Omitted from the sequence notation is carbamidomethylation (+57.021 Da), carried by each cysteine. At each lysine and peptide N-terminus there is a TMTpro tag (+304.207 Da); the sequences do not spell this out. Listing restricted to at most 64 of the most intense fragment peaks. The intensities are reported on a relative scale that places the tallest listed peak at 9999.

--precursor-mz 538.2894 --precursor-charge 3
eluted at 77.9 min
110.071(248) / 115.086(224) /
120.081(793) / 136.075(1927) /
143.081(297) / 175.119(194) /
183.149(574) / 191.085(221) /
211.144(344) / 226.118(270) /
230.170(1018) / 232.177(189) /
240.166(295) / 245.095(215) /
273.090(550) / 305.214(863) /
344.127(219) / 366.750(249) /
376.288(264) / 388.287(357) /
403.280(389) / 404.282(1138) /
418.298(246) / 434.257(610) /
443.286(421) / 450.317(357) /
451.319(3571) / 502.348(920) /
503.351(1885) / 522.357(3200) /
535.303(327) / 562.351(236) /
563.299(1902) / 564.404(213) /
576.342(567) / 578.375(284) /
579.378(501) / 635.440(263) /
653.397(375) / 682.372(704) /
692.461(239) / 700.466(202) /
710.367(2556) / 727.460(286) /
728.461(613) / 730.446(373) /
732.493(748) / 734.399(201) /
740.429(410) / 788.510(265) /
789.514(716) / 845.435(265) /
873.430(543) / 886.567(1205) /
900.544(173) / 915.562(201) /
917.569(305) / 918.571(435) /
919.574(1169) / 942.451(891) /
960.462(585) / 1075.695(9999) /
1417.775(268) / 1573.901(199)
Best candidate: EEFYSMAK (0.99)
Modifications: only the fixed ones | Molecular formula: C61[13C]14H115N11[15N]4O21S | Theoretical neutral mass: 1611.8464 Da | Cleavages seen: 7 of 7 | Source protein: Villin-like protein (Vill, Q91YD6) | Residues: 839-846 | Protein's organism: Mus musculus
Peak assignments:
110.071(248) ? / 115.086(224) ? /
120.081(793) immonium F / 136.075(1927) immonium Y /
143.081(297) ? / 175.119(194) ? /
183.149(574) ? / 191.085(221) ? /
211.144(344) ? / 226.118(270) ? /
230.170(1018) ? / 232.177(189) ? /
240.166(295) ? / 245.095(215) ? /
273.090(550) ? / 305.214(863) whole tag /
344.127(219) ? / 366.750(249) ? /
376.288(264) ? / 388.287(357) ? /
403.280(389) ? / 404.282(1138) ? /
418.298(246) ? / 434.257(610) b1 /
443.286(421) ? / 450.317(357) ? /
451.319(3571) y1 / 502.348(920) ? /
503.351(1885) ? / 522.357(3200) y2 /
535.303(327) a2 / 562.351(236) ? /
563.299(1902) b2 / 564.404(213) ? /
576.342(567) ? / 578.375(284) ? /
579.378(501) ? / 635.440(263) ? /
653.397(375) y3 / 682.372(704) a3 /
692.461(239) ? / 700.466(202) ? /
710.367(2556) b3 / 727.460(286) ? /
728.461(613) ? / 730.446(373) ? /
732.493(748) ? / 734.399(201) ? /
740.429(410) y4 / 788.510(265) ? /
789.514(716) ? / 845.435(265) a4 /
873.430(543) b4 / 886.567(1205) ? /
900.544(173) ? / 915.562(201) ? /
917.569(305) ? / 918.571(435) ? /
919.574(1169) ? / 942.451(891) b5-H2O /
960.462(585) b5 / 1075.695(9999) ? /
1417.775(268) ? / 1573.901(199) ?
Likely co-fragmented peptide: VVPQPPLQK, charge 3, m/z 538.68; its peaks: b2 503.351, y2 579.378, y3 692.461, b4 728.461, y4 789.514, y5 886.567

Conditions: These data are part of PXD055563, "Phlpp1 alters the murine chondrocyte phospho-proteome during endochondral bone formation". Sample organism: Mus musculus. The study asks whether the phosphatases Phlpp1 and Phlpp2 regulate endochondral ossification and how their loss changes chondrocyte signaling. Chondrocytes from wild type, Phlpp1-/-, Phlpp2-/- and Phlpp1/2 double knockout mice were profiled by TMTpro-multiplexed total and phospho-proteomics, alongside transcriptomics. The sample: material: chondrocytes; extract: total protein (unenriched); fraction: 04. The digestion used trypsin. Spectra from Orbitrap Fusion Lumos.